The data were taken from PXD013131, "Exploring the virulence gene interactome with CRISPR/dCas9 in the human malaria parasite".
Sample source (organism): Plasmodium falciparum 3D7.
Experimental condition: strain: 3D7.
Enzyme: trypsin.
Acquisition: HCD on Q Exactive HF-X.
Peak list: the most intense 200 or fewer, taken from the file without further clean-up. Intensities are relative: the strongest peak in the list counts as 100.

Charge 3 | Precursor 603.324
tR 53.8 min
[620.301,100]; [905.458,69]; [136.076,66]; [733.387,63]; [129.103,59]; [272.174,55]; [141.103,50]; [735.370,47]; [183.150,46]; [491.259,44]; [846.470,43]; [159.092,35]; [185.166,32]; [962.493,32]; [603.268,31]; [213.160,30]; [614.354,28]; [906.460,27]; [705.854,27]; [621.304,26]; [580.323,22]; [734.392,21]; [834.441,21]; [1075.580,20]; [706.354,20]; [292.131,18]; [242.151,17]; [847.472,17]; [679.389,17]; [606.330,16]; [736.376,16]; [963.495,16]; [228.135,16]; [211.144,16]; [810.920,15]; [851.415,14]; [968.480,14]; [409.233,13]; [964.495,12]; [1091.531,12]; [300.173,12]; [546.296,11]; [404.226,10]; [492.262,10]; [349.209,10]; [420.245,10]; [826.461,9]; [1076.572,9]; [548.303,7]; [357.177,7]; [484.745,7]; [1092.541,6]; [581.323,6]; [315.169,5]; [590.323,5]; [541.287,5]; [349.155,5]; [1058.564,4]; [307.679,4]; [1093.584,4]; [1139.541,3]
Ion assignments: 136.08 Y immonium; 315.17 int. SNL; 357.18 int. NLE; 404.23 y(3); 491.26 y(4); 492.26 y(4) isotope; 606.33 b(5); 620.30 y(5); 621.30 y(5) isotope; 733.39 y(6); 734.39 y(6) isotope; 735.37 b(6); 736.38 b(6) isotope; 834.44 b(7); 846.47 y(7); 847.47 y(7) isotope; 962.49 b(8); 963.50 b(8) isotope; 964.50 b(8) 2nd isotope; 1058.56 b(9)-NH3; 1075.58 b(9)
Best match: KYSNLEVQLIESTQR 99%
Calculated mass: 1806.9476 Da | Bonds covered: 8 of 14 | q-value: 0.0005 | Protein match: At4g15545-like C-terminal domain-containing protein (PF3D7_0914400, Q8I308) | Location: 62-76 | Species: Plasmodium falciparum | Measured neutral mass: 1806.950 Da | Residues whose order the peaks leave open: K1-L5, T13-R15